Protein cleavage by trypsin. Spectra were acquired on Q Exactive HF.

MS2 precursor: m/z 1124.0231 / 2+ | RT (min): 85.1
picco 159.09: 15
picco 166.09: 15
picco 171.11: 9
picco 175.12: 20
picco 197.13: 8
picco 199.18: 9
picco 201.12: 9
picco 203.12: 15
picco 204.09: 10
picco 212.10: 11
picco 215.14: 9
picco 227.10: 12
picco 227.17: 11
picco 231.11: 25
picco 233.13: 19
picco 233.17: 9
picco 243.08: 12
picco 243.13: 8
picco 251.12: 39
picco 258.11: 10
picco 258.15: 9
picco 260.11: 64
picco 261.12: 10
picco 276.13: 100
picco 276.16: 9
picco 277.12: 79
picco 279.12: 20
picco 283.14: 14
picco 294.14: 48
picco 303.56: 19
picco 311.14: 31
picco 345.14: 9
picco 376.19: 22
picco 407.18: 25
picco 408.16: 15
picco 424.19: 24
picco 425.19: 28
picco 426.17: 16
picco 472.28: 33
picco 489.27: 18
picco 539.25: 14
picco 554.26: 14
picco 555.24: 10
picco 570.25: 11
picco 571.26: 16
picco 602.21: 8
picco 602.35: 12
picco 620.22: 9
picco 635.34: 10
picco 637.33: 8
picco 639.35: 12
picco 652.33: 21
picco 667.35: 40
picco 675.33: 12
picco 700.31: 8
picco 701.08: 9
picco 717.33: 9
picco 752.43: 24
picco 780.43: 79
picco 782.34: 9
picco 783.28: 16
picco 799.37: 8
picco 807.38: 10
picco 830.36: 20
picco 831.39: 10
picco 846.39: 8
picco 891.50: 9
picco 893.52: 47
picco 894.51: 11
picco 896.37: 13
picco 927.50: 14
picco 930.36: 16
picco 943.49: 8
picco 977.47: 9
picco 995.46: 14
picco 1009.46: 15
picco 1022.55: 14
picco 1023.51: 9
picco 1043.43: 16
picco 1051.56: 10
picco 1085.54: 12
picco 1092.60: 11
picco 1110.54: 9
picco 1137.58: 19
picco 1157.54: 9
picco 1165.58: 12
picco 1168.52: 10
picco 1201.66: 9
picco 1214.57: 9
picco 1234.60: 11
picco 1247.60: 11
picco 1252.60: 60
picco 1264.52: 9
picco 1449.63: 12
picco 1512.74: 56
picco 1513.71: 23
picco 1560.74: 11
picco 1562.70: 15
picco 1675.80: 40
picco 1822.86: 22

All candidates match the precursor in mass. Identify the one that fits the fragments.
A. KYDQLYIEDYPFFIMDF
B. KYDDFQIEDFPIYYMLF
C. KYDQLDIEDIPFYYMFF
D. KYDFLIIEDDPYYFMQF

Which one? D, KYDFLIIEDDPYYFMQF.

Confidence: 0.99
Labelled peaks: [(166.09, "y1"), (294.14, "y2"), (425.19, "y3"), (554.26, "b4"), (667.35, "b5"), (780.43, "b6"), (893.52, "b7"), (1022.55, "b8"), (1137.58, "b9"), (1252.60, "b10"), (675.33, "b11^2"), (1512.74, "b12"), (1675.80, "b13"), (1822.86, "b14"), (276.13, "y2-H2O"), (277.12, "y2-NH3"), (408.16, "y3-NH3"), (1449.63, "y11-H2O"), (1562.70, "y12-H2O"), (1234.60, "b10-H2O"), (752.43, "a6"), (376.19, "internal-DFL"), (424.19, "internal-PYY"), (426.17, "internal-YDF"), (489.27, "internal-DFLI"), (539.25, "internal-YDFL"), (571.26, "internal-PYYF")]